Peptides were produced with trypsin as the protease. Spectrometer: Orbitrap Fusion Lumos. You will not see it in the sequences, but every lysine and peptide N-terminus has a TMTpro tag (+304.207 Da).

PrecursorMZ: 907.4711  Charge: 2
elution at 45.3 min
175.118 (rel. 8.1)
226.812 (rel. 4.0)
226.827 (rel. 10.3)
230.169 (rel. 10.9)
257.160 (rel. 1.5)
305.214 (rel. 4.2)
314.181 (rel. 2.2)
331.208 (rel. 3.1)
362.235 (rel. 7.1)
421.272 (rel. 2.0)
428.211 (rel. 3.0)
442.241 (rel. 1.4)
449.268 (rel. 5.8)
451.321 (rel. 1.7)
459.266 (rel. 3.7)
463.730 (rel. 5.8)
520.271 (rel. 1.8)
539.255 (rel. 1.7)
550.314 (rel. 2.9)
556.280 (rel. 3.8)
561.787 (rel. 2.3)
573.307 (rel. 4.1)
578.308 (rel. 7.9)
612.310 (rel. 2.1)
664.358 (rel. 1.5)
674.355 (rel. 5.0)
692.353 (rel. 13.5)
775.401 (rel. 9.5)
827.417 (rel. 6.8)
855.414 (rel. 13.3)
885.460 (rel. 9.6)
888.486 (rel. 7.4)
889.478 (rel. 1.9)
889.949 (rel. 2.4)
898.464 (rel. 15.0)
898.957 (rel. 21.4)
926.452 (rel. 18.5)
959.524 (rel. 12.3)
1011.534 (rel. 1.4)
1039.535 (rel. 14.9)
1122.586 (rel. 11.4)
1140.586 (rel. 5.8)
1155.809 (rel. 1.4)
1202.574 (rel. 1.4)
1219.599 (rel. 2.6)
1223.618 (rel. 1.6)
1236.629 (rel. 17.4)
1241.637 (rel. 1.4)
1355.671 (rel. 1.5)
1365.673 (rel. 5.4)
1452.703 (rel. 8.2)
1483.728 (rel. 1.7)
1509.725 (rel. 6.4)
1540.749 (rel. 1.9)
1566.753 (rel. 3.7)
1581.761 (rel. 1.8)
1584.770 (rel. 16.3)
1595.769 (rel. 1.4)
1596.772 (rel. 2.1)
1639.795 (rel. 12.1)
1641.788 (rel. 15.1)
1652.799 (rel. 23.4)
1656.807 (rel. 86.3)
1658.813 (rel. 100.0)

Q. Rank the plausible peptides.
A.
1. GSENYALTTNQGVR (secure)

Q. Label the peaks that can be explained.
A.
898.957: prec-17^2
926.452: b(6)
1236.629: y(11)
898.464: prec-18^2
1039.535: b(7)
692.353: b(4)
855.414: b(5)
959.524: y(9)
1122.586: y(10)
775.401: y(7)
1452.703: y(13)
175.118: y(1)
578.308: b(3)
888.486: y(8)
362.235: b(1)
827.417: a(5)
449.268: b(2)
1140.586: b(8)
1365.673: y(12)
674.355: y(6)
305.214: cleaved tag
573.307: y(5)
556.280: y(5)-17
459.266: y(4)
331.208: y(3)
550.314: a(3)
1219.599: y(11)-17
314.181: y(3)-17
421.272: a(2)
1540.749: b(12)
1483.728: b(11)
1223.618: b(9)-18
1355.671: b(10)
257.160: y(2)-17
664.358: a(4)
1011.534: a(7)
1241.637: b(9)
442.241: y(4)-17

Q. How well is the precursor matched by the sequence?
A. Since the calculated m/z is 907.4718, the error works out to -0.8 ppm.

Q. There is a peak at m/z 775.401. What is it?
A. m/z 775.401 is identified as y(7), representing the last 7 residues (TTNQGVR), charge 1+.

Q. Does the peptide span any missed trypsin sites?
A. No missed cleavages.

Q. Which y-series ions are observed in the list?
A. y1, y3, y4, y5, y6, y7, y8, y9, y10, y11, y12 and y13.